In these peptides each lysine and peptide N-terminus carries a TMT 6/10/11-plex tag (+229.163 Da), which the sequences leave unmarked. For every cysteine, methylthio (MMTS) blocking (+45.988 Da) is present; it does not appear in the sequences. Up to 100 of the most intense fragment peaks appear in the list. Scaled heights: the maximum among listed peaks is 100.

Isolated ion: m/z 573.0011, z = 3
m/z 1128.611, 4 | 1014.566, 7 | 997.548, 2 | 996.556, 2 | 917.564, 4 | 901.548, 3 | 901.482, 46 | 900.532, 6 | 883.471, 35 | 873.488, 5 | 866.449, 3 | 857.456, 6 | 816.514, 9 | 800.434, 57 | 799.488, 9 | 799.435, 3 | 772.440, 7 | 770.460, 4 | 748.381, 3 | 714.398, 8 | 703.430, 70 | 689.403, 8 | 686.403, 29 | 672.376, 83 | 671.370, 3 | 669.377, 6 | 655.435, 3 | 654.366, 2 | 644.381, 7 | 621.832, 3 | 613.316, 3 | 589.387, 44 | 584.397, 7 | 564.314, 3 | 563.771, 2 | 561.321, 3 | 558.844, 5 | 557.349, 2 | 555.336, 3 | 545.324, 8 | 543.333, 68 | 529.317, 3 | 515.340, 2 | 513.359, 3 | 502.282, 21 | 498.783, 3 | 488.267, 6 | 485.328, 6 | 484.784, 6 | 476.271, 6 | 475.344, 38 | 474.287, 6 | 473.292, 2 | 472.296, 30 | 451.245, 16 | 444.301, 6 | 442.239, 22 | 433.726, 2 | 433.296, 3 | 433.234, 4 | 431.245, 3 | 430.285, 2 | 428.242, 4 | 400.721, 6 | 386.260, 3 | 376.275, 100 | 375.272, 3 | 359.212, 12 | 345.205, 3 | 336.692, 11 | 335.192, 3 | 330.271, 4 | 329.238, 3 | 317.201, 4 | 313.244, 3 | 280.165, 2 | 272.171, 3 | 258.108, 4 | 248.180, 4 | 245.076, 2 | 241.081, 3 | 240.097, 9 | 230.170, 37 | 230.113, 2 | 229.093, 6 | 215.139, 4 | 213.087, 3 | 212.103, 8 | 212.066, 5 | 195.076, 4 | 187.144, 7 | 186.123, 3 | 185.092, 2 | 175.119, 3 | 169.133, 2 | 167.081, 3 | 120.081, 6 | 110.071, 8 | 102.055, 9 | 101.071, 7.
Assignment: ELAEQTLNNVK, 99%
PTMs: only the fixed ones
Share of listed intensity explained: 72%
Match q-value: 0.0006
From protein: ATP-dependent RNA helicase DDX1 (Ddx1, Q91VR5)
Residues: 297-307
Stretches of unproven order: none
Fragment assignments:
- 101.071: Q immonium
- 102.055: E immonium
- 187.144: TL-CO internal
- 212.103: QT-H2O internal
- 215.139: TL internal
- 229.093: NN internal
- 230.113: QT internal
- 230.170: tag ion
- 240.097: EQ-H2O internal
- 258.108: EQ internal
- 359.212: b1
- 376.275: y1
- 444.301: a2
- 472.296: b2
- 475.344: y2
- 515.340: a3
- 543.333: b3
- 589.387: y3
- 644.381: a4
- 654.366: b4-H2O
- 672.376: b4
- 686.403: y4-NH3
- 703.430: y4
- 772.440: a5
- 799.488: y5-NH3
- 800.434: b5
- 816.514: y5
- 873.488: a6
- 883.471: b6-H2O
- 900.532: y6-NH3
- 901.482: b6
- 917.564: y6
- 996.556: b7-H2O
- 997.548: b7-NH3
- 1014.566: b7
- 1128.611: b8

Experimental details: The sample was taken from Mus musculus. Sample details: strain: C57BL/6J; material: quadriceps muscle; extract: TiO2 phosphopeptide enrichment (acetyl-lysine flow-through); sex: female; mixed groups: young, aged, aged + Corylin, pooled reference. Protein digestion was performed with trypsin. Measurements were performed with Orbitrap Fusion Lumos as the instrument.